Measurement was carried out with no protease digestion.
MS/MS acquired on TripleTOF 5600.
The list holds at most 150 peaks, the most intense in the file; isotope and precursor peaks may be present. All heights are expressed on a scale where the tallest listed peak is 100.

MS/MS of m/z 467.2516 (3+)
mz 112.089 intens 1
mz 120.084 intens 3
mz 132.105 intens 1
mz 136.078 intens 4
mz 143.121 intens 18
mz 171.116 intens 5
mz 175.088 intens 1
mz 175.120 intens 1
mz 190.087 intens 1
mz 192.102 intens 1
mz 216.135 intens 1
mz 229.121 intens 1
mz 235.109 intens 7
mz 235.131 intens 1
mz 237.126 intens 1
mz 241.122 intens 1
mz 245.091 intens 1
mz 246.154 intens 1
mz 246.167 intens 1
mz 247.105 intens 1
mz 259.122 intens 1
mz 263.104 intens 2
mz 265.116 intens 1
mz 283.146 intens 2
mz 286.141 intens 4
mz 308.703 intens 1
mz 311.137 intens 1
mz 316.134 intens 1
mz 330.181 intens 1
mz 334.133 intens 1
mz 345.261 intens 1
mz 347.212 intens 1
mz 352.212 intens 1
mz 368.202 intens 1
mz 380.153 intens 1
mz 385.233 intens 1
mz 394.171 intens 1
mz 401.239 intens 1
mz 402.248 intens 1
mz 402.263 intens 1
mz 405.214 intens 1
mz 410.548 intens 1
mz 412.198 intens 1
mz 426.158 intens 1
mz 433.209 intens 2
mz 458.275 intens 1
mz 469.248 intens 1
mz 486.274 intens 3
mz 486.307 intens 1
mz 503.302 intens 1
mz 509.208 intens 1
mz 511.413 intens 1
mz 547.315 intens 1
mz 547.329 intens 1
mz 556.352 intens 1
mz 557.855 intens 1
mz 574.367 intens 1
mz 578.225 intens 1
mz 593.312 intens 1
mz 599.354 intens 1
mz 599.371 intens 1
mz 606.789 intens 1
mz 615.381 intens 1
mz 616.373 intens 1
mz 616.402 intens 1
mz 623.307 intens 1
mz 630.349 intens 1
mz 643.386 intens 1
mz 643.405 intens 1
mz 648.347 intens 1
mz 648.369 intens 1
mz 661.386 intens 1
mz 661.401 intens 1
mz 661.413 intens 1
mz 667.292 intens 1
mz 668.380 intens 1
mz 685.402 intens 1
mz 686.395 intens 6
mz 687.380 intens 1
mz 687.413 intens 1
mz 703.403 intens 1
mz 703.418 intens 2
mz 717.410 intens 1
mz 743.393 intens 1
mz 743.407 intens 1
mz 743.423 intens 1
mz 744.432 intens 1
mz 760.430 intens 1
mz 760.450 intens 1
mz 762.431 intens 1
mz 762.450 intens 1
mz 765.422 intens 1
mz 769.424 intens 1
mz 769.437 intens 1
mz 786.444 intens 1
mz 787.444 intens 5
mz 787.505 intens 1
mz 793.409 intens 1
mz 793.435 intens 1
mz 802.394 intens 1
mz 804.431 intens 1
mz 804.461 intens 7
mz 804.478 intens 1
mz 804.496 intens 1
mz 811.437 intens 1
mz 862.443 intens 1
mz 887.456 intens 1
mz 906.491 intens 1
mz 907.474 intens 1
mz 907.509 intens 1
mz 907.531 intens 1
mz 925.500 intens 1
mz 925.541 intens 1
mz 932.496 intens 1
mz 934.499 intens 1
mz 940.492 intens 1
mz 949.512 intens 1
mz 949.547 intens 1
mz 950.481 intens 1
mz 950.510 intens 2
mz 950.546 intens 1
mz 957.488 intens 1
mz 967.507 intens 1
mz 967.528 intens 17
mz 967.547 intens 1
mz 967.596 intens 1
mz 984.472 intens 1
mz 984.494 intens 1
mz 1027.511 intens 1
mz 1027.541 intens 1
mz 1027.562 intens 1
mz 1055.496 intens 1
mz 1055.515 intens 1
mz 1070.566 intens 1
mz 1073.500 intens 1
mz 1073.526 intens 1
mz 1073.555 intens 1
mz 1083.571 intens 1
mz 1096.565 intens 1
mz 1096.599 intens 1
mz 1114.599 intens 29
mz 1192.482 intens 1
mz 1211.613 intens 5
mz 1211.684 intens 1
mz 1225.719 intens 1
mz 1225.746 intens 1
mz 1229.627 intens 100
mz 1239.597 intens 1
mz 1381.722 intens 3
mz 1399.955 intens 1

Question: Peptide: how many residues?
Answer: Residue count: 12.

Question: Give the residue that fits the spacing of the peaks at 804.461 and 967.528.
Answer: The spacing of 163.067 matches tyrosine (Y), whose residue mass is 163.063.

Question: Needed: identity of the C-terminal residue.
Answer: Arginine (R).

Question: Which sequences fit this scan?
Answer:
1) GIDFYTSITRAR	almost certain, 99%

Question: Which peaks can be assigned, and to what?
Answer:
- 136.078: imm Y
- 171.116: b_2+
- 175.120: y_1+
- 235.109: int. DF-CO
- 246.154: y_2+
- 263.104: int. DF
- 265.116: int. YT
- 283.146: int. FY-CO
- 286.141: b_3+
- 308.703: y_5++
- 311.137: int. FY
- 352.212: y_6++
- 385.233: y_3-NH3+
- 402.263: y_3+
- 405.214: a_4+
- 410.548: y_10+++
- 433.209: b_4+
- 458.275: int. SITR
- 486.274: y_4-NH3+
- 503.302: y_4+
- 599.354: y_5-NH3+
- 685.402: y_6-H2O+
- 686.395: y_6-NH3+
- 703.418: y_6+
- 786.444: y_7-H2O+
- 787.444: y_7-NH3+
- 804.461: y_7+
- 949.512: y_8-H2O+
- 950.510: y_8-NH3+
- 967.528: y_8+
- 1096.599: y_9-H2O+
- 1114.599: y_9+
- 1211.613: y_10-H2O+
- 1229.627: y_10+